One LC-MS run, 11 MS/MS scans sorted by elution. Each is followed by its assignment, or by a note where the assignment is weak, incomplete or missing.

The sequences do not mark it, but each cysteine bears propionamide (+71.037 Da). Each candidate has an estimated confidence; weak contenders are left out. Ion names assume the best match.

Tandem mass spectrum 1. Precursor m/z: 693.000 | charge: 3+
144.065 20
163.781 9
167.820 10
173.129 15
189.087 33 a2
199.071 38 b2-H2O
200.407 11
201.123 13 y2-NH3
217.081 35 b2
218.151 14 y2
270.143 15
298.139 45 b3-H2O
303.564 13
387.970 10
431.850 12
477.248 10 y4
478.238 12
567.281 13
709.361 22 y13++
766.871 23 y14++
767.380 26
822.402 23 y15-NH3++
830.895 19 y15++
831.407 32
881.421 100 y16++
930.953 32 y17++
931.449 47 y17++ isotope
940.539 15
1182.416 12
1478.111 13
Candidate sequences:
  DTVTQDN(+0.98)GIRPSSLDQMAK, probability 0.85

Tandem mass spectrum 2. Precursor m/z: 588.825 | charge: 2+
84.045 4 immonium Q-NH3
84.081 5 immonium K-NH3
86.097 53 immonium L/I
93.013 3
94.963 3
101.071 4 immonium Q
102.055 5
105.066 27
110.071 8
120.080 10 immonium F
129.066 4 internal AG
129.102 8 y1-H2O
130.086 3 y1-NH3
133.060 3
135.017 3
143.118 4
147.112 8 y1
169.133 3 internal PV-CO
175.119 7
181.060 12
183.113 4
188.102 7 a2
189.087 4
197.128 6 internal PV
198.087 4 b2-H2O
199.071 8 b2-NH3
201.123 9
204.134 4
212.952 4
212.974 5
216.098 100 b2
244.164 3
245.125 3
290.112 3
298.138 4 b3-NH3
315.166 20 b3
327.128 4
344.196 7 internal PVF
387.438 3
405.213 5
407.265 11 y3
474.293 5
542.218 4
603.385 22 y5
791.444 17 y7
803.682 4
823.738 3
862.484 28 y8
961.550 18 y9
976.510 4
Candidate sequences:
  SQVAGMPVFLK, probability 0.99

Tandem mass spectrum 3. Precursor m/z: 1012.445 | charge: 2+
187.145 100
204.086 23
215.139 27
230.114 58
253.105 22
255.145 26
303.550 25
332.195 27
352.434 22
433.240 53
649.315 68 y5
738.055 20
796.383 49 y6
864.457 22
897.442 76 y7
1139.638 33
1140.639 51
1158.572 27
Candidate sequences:
  FQDYNERCTFHHQ(+0.98)AR, probability 0.55

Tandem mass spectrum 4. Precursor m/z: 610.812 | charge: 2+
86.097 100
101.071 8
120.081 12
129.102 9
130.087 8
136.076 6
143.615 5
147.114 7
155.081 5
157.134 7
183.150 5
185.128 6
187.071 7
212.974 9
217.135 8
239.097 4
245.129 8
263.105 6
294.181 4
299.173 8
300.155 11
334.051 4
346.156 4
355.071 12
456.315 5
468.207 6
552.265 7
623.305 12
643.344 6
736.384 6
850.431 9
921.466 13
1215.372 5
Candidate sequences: no peptide assigned

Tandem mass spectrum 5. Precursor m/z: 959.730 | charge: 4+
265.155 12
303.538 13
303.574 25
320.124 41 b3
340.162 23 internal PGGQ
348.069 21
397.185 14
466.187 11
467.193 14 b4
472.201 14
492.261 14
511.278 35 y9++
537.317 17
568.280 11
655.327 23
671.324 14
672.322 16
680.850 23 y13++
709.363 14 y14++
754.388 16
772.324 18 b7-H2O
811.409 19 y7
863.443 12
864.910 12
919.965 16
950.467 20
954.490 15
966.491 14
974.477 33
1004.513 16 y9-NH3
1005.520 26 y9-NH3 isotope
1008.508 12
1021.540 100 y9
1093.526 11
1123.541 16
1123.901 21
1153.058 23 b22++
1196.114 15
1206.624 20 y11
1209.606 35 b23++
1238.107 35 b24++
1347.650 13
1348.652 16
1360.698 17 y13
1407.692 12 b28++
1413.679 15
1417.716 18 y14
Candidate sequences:
  GDFFPPERPQQLPHGLGGIGM(+15.99)GLGPGGQPIDANHLNK picked at isotope +1, probability 0.55

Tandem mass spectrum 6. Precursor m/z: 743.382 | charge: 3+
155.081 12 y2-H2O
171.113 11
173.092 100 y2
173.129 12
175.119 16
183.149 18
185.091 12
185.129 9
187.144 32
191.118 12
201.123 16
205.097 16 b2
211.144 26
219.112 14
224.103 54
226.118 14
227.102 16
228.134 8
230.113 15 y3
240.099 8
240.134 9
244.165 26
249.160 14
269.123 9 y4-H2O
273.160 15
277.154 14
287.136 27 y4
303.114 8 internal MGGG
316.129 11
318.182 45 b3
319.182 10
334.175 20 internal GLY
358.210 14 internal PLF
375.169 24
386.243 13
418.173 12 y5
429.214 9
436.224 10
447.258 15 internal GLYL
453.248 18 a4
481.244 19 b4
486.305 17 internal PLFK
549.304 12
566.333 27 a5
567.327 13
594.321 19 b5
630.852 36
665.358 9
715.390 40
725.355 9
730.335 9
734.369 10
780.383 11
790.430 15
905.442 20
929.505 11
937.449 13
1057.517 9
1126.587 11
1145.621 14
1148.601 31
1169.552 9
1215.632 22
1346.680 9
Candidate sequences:
  FGLYLPLFKPSASTSQAMGGGP picked at isotope +2, probability 0.90

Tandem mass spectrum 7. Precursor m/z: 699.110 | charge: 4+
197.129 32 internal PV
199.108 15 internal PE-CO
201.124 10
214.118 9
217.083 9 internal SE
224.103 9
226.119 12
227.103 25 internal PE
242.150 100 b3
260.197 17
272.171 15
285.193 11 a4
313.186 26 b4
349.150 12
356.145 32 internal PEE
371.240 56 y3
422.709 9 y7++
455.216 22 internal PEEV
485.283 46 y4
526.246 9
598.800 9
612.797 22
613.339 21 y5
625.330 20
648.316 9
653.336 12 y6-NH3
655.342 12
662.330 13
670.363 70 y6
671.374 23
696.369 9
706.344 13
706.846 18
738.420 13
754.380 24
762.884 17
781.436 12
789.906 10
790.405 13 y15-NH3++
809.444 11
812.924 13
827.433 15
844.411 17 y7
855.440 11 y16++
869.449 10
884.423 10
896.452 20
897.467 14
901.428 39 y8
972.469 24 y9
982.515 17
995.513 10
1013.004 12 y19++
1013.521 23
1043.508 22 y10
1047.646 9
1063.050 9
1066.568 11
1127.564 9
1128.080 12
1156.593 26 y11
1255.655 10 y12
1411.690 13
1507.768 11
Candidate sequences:
  AAVAPEEVSEVIFGHVLAAGCGQNPVR picked at isotope +2, probability 0.99

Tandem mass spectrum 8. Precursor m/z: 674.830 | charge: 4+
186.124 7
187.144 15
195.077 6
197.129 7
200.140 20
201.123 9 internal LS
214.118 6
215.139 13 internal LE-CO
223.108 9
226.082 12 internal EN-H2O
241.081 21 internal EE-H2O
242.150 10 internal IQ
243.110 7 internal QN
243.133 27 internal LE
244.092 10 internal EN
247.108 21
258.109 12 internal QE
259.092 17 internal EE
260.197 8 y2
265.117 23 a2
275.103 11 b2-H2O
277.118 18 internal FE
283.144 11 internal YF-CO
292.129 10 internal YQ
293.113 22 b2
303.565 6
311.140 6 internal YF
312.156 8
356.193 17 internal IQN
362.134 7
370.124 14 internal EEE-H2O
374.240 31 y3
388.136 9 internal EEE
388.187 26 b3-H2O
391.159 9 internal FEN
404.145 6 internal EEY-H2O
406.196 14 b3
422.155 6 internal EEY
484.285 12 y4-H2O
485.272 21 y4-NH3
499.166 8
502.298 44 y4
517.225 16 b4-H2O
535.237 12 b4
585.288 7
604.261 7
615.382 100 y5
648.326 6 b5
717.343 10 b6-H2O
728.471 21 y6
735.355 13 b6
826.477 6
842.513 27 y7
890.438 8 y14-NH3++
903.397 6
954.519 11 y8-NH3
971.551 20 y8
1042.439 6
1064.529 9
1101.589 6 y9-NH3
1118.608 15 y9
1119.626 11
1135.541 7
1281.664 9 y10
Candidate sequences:
  EYLELSYQEEEYFENIIQNLK picked at isotope +2, probability 0.99

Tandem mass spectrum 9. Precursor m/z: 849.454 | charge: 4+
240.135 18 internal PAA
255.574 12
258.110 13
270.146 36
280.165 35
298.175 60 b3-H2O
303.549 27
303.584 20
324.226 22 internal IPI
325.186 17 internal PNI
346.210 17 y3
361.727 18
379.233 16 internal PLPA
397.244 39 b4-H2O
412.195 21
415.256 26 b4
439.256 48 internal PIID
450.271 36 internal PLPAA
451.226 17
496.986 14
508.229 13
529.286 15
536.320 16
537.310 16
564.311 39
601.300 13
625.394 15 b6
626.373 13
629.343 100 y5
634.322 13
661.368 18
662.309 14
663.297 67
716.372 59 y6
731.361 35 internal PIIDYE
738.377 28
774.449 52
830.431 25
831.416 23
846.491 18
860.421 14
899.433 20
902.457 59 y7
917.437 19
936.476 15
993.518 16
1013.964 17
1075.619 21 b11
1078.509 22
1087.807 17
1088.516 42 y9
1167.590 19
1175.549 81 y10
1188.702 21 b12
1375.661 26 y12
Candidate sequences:
  ITTVPLPAAPNIPIIDYEVSISGEWSPWQAK picked at isotope +2, probability 0.90

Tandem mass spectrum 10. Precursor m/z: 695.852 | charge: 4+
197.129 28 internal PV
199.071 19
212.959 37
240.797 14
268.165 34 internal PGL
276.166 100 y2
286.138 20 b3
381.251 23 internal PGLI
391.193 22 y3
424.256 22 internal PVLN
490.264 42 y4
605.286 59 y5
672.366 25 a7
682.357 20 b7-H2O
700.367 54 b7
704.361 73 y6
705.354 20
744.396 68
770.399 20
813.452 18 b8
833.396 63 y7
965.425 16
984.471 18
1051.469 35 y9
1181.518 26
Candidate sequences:
  EGVFPGLIPVLNSYLESMEVDVDTR picked at isotope +1, probability 0.80
  EGVFPGLIPVLN(+0.98)SYLESMEVDVDTR, probability 0.10

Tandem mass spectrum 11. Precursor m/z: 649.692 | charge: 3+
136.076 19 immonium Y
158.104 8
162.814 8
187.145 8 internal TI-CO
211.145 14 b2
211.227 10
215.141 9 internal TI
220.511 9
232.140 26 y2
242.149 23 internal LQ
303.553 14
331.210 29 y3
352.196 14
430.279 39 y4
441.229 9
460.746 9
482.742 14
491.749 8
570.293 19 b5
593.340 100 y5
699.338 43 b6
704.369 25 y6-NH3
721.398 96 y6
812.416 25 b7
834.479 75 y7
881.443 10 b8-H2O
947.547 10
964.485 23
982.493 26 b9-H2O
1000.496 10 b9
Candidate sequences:
  PLLMDEISTILQYVVGR, probability 0.99

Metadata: The sample originates from Bos taurus. Sample details: strain: German Holstein; material: kidney cortex and medulla; medium: total mixed ration, 15% crude protein. The proteins had been digested by trypsin. Tandem mass spectra were obtained on Q Exactive HF.